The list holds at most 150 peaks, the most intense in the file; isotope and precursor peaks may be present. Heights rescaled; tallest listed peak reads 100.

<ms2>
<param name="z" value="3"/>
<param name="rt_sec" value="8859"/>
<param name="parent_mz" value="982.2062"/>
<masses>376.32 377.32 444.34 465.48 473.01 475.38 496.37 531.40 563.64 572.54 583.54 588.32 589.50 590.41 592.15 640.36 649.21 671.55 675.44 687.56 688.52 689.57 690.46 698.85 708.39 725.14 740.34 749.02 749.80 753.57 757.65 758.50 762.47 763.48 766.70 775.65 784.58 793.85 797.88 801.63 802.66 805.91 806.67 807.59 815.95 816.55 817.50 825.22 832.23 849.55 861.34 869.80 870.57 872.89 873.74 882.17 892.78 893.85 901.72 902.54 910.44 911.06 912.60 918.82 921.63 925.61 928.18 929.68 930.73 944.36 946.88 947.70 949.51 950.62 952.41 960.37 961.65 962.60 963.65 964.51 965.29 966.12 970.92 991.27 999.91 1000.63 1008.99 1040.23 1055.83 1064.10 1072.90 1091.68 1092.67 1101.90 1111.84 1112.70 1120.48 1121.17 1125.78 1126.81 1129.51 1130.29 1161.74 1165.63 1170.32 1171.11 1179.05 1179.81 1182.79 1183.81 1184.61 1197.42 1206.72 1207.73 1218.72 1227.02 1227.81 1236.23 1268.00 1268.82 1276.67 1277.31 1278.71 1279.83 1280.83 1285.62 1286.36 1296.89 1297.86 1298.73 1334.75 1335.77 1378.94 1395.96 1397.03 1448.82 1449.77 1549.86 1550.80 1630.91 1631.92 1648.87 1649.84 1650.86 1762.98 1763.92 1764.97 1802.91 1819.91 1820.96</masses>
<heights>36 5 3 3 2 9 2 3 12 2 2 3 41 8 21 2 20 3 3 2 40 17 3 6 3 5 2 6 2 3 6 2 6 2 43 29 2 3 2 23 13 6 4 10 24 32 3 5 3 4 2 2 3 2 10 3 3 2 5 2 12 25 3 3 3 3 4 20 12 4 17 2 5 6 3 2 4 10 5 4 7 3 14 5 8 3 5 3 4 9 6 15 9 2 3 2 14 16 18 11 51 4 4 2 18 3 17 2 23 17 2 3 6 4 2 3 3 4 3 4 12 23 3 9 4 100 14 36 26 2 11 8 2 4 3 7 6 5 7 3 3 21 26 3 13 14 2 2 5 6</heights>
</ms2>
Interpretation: [+229.1629]-TLSGSSSLEDQNTVNGPVQIVNVK[+229.1629]
Certainty: 99%
Chemical formula: C120[13C]8H216N32[15N]2O44
Theoretical neutral mass: 2943.5919 Da
Share of listed intensity explained: 66%
Bond coverage: 21 of 23
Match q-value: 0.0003
Protein: Serine/threonine-protein kinase SMG1 (SMG1, Q96Q15)
Residues: 3042-3065
Species: Homo sapiens
Marked peaks:
- y1, 376.32
- y2, 475.38
- y3, 589.50
- y4, 688.52
- y5, 801.63
- y6, 929.68
- y8, 1125.78
- y8++, 563.64
- y9, 1182.79
- y9++, 592.15
- y10, 1296.89
- y10++, 649.21
- y11, 1395.96
- y12++, 749.02
- b2, 444.34
- b3, 531.40
- b4, 588.32
- b5, 675.44
- b6, 762.47
- b7, 849.55
- b8, 962.60
- b9, 1091.68
- b10, 1206.72
- b11, 1334.75
- b12, 1448.82
- b13, 1549.86
- b13++, 775.65
- b14, 1648.87
- b15, 1762.98
- b16, 1819.91
- b16++, 910.44
- b20++, 1129.51
- b23++, 1285.62
- y5-NH3, 784.58
- y6-NH3, 912.60
- y10-NH3, 1279.83
- b13-H2O++, 766.70
- b14-H2O, 1630.91
- b14-H2O++, 815.95
- b16-NH3, 1802.91
- y20++ or b21++, 1179.05
- y1 M+1, 377.32
- y3 M+1, 590.41
- y4 M+1, 689.57
- b6 M+1, 763.48
- y5 M+1, 802.66
- y6 M+1, 930.73
- b8 M+1, 963.65
- b9 M+1, 1092.67
- y8 M+1, 1126.81
- y9 M+1, 1183.81
- y10-NH3 M+1, 1280.83
- y10 M+1, 1297.86
- b11 M+1, 1335.77
- y11 M+1, 1397.03
- b12 M+1, 1449.77
- b14 M+1, 1649.84
- b15 M+1, 1763.92
- b16 M+1, 1820.96

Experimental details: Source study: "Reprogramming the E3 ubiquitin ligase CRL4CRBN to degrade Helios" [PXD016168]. Taxon: Homo sapiens. Sample details: run type: fraction series; strain: Jurkat; material: cells; health: T-cell acute lymphoblastic leukemia cell line; time: 4 hours; tmt channels: vehicle (DMSO) x3, ALV1 1 µM, ALV2 1 µM; fraction: 13. Proteins were proteolysed with trypsin. Acquisition: CID on Orbitrap Fusion Lumos. Fragments were measured at unit resolution, so match them within 0.5 m/z.